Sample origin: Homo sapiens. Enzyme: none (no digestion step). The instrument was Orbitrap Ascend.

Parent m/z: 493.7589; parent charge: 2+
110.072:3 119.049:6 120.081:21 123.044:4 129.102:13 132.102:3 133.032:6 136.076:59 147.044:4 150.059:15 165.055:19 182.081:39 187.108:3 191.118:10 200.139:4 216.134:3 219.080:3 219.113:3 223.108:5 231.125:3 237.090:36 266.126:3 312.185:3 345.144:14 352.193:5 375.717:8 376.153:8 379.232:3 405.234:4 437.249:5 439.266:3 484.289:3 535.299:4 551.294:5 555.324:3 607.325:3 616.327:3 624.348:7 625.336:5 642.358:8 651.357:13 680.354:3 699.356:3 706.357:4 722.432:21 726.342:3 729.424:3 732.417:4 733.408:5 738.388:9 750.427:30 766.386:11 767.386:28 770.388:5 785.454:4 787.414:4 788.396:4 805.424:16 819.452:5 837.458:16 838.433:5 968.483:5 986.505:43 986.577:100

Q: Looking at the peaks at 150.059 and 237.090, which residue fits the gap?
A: Observed 87.031, residue mass 87.032, matched to serine (S).

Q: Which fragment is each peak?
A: y1 +M at 150.059, y2 +S at 237.090, b2 +SK at 216.134, b6 at 651.357, b7 +V at 750.427, b7²⁺ at 375.717, b8 +S at 837.458, y2-H2O at 219.080, b7-H2O at 732.417, b8-H2O at 819.452, a7 at 722.432, prec at 986.505, Imm-H at 110.072

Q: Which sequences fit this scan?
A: SKHQGLVSM 95%
Likely also present: AKVANASYY (2+, m/z 493.75): y1 at 182.081, b2 at 200.139, y2 at 345.144, b5 at 484.289, b6 at 555.324, b7 at 642.358, b8 at 805.424